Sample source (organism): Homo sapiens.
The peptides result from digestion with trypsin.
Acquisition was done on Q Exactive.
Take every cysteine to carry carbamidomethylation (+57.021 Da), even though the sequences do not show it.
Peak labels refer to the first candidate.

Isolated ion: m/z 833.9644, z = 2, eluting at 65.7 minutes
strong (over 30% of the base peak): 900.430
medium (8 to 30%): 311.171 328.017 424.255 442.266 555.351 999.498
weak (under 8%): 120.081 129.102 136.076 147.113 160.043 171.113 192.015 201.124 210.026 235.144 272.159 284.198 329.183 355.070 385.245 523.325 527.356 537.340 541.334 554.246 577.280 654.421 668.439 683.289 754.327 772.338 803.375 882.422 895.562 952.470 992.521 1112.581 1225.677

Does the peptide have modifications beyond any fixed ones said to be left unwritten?
No, none to report.

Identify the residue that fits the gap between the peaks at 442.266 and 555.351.
Subtraction gives 113.085, which matches the residue mass of leucine or isoleucine (L/I) (113.084).

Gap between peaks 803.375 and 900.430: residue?
That is a gap of 97.055, so it matches proline (P) (residue mass 97.053).

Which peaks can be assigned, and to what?
| m/z | ion |
|---|---|
| 147.113 | y1 |
| 577.280 | y5 |
| 803.375 | y7 |
| 900.430 | y8 |
| 999.498 | y9 |
| 1112.581 | y10 |
| 1225.677 | y11 |
| 171.113 | b2 |
| 284.198 | b3 |
| 442.266 | b5 |
| 555.351 | b6 |
| 668.439 | b7 |
| 129.102 | y1-H2O |
| 201.124 | y2-NH3 |
| 329.183 | y3-H2O |
| 882.422 | y8-H2O |
| 424.255 | b5-H2O |
| 537.340 | b6-H2O |
| 527.356 | a6 |
| 272.159 | int(ISA) |
| 385.245 | int(IISA) |
| 554.246 | int(PPETE) |
| 683.289 | int(PPETEE) |

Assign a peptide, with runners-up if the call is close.
1. GIISALLVPPETEEAK (confidence 99%)

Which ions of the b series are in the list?
b2, b3, b5, b6 and b7.

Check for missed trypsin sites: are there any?
None were missed.

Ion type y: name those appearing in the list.
y1, y5, y7, y8, y9, y10 and y11.